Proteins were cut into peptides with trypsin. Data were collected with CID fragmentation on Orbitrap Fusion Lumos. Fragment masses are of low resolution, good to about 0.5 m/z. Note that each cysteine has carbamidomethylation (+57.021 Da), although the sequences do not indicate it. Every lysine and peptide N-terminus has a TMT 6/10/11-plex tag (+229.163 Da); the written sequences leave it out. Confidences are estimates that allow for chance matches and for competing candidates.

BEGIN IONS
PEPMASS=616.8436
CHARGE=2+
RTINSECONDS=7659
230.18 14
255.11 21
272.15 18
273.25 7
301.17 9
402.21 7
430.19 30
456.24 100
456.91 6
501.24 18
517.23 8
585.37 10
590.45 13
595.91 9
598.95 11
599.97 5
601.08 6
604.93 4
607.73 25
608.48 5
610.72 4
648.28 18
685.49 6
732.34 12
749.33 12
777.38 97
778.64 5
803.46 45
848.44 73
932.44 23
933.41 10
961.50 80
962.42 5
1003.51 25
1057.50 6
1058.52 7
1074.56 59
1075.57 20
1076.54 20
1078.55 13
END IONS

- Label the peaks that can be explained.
  272.15 -> y2 +PR, 456.24 -> y4 +AI, 585.37 -> y5 +E, 732.34 -> y6 +F, 803.46 -> y7 +A, 932.44 -> y8 +E, 301.17 -> b1 +A, 430.19 -> b2 +E, 501.24 -> b3 +A, 648.28 -> b4 +F, 777.38 -> b5 +E, 848.44 -> b6 +A, 961.50 -> b7 +I, 1058.52 -> b8 +P, 255.11 -> y2-NH3, 749.33 -> a5, 607.73 -> precursor-H2O++, 933.41 -> y8 isotope, 962.42 -> b7 isotope

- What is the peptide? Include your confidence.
  AEAFEAIPR (almost certain)

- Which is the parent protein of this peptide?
  T-complex protein 1 subunit theta (Cct8, D4ACB8), residues 442 to 450.

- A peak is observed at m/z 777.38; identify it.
  m/z 777.38 is due to b5, that is, the first 5 residues (AEAFE), charge 1+.

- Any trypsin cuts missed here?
  It has none.